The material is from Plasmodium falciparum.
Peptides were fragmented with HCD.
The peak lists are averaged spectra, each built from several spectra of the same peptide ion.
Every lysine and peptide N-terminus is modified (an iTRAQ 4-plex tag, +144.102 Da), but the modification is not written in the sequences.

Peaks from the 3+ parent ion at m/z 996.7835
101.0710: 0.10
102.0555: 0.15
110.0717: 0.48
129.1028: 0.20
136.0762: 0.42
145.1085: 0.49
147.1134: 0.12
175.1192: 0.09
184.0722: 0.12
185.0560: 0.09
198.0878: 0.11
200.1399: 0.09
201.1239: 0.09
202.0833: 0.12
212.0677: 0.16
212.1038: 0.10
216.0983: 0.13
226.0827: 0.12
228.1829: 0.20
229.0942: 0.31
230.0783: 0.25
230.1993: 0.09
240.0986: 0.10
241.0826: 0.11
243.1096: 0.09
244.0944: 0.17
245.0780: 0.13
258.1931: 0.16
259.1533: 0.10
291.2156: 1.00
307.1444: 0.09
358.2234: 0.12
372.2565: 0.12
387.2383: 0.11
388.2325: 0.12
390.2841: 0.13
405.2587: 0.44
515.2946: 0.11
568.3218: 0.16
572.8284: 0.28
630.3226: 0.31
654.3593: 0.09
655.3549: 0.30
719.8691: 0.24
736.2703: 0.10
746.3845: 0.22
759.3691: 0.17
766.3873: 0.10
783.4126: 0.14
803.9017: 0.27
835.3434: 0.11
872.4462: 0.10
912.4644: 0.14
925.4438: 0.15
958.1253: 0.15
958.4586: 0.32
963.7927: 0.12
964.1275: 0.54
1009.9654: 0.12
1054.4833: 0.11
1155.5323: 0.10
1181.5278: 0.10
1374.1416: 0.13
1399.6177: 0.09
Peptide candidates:
- LEQDELKYS(ph)DDENEEQSYNK (confidence 99%)
PTMs: phosphorylation on S9
Formula: C115[13C]9H191N29[15N]3O51P
Theoretical neutral mass: 2987.3287 Da
Explained intensity: 60%
Bond coverage: 16 of 19
Stretches of unproven order: S9-D10, D11-E12, N13-E14
Peak identities:
mz,ion
291.2156,y1
964.1275,p-H3PO4+++
145.1085,whole tag
405.2587,y2
136.0762,imm Y
630.3226,b4
655.3549,y4
572.8284,b7++
803.9017,b11-H3PO4++
746.3845,b10-H3PO4++
759.3691,b5
244.0944,int(QD)
568.3218,y3
258.1931,b1
102.0555,imm E
925.4438,b13-H3PO4++
783.4126,y5
912.4644,y6
245.0780,int(DE)
216.0983,int(QS)
1009.9654,y14-H3PO4++
388.2325,y2-NH3
515.2946,b3
1054.4833,b15-H3PO4++
387.2383,b2
198.0878,int(QS-H2O)
766.3873,y5-NH3
101.0710,imm Q
872.4462,b6
1155.5323,y8
230.1993,a1
654.3593,b8++
1399.6177,y10